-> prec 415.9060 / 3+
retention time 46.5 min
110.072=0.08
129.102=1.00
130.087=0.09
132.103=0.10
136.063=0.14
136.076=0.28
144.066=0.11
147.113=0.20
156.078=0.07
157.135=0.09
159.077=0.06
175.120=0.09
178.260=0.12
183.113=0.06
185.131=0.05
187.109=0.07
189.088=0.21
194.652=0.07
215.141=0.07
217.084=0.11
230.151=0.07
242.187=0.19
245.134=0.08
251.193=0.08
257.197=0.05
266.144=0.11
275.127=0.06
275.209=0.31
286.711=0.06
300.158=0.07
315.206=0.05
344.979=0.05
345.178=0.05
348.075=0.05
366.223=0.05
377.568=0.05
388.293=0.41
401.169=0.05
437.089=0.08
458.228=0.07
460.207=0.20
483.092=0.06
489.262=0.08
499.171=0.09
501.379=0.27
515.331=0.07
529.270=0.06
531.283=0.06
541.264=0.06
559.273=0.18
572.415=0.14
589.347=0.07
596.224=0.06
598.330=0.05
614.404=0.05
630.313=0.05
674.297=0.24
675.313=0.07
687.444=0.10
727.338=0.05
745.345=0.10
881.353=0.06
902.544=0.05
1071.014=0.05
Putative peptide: DTKDVDALLKK (99%)
Mods: none
Chemical formula: C54H96N14O19
Error: -1.2 ppm
Bond coverage: 10 of 10
Observed mass: 1244.696 Da
What each peak is:
m/z 147.113: y1
m/z 275.209: y2
m/z 388.293: y3
m/z 194.652: y3++
m/z 501.379: y4
m/z 251.193: y4++
m/z 572.415: y5
m/z 286.711: y5++
m/z 687.444: y6
m/z 377.568: y10+++
m/z 217.084: b2
m/z 345.178: b3
m/z 460.207: b4
m/z 559.273: b5
m/z 674.297: b6
m/z 745.345: b7
m/z 129.102: y1-H2O
m/z 130.087: y1-NH3
m/z 257.197: y2-H2O
m/z 541.264: b5-H2O
m/z 727.338: b7-H2O
m/z 189.088: a2
m/z 531.283: a5
m/z 157.135: AL-CO internal
m/z 185.131: AL internal
m/z 230.151: TK internal
m/z 242.187: LK internal
m/z 300.158: DAL internal
m/z 401.169: DVDA internal
m/z 458.228: KDVD internal

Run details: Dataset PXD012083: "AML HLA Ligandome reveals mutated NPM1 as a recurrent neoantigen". Sampled organism(s): Homo sapiens. Conditions of this sample: clinical group: acute myeloid leukemia; extract: HLA-bound peptides (immunoprecipitation). Undigested sample; no protease applied. Fragmented using HCD.